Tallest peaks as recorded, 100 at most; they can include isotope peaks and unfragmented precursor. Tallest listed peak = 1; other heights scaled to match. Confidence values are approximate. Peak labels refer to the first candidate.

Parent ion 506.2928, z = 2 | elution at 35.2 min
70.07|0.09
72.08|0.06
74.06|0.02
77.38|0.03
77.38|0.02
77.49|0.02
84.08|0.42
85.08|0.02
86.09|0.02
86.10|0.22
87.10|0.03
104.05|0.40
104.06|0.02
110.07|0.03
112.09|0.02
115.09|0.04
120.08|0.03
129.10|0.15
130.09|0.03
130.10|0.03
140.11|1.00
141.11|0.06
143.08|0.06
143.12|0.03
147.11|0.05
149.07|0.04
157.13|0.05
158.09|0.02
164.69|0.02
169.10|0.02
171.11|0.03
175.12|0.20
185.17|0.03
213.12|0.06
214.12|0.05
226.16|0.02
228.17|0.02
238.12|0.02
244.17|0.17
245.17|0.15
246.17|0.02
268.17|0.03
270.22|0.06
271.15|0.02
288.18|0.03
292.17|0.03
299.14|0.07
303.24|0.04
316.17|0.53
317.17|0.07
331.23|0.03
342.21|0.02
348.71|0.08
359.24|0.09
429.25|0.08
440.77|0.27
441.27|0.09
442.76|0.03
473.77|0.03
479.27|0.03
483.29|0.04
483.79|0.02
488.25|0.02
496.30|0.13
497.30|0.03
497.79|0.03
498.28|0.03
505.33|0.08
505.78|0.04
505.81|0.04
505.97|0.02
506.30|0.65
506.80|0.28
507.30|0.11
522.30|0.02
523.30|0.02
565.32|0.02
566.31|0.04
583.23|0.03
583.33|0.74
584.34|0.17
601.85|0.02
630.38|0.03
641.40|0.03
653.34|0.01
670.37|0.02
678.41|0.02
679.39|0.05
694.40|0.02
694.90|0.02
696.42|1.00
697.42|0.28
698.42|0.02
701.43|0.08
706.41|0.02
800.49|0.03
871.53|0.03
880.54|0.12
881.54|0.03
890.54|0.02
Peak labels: 175.12 (y1 +R), 359.24 (y2 +K(+56.03)), 496.30 (y3 +H), 583.33 (y4 +S), 292.17 (y4++), 696.42 (y5 +I), 348.71 (y5++), 880.54 (y6 +K(+56.03)), 440.77 (y6++), 316.17 (b2 +MK(+56.03)), 429.25 (b3 +I), 158.09 (y1-NH3), 342.21 (y2-NH3), 479.27 (y3-NH3), 565.32 (y4-H2O), 678.41 (y5-H2O), 679.39 (y5-NH3), 299.14 (b2-NH3), 288.18 (a2), 497.79 (p-NH3++), 86.10 (L/I immonium), 104.05 (M immonium), 110.07 (H immonium), 112.09 (R-NH3 immonium), 87.10 (L/I immonium M+1), 317.17 (b2 M+1), 441.27 (y6++ M+1), 498.28 (p-NH3++ M+1), 584.34 (y4 M+1), 697.42 (y5 M+1), 698.42 (y5 M+2), 881.54 (y6 M+1)
Shortlist:
1. MK(+56.03)ISHK(+56.03)R (confidence 90%)
Modifications: propionylation on K2 and propionylation on K6
Molecular formula: C44H78N14O11S
Precursor error: +1.5 ppm
Explained intensity: 50%
Bond coverage: 6 of 6
Protein's organism: Homo sapiens
Stretches of unproven order: none

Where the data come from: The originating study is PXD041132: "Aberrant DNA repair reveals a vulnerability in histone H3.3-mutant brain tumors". Derived from Homo sapiens. The protein sample was treated with trypsin for digestion. The peptide ions were fragmented by HCD; the mass spectrometer was Q Exactive HF.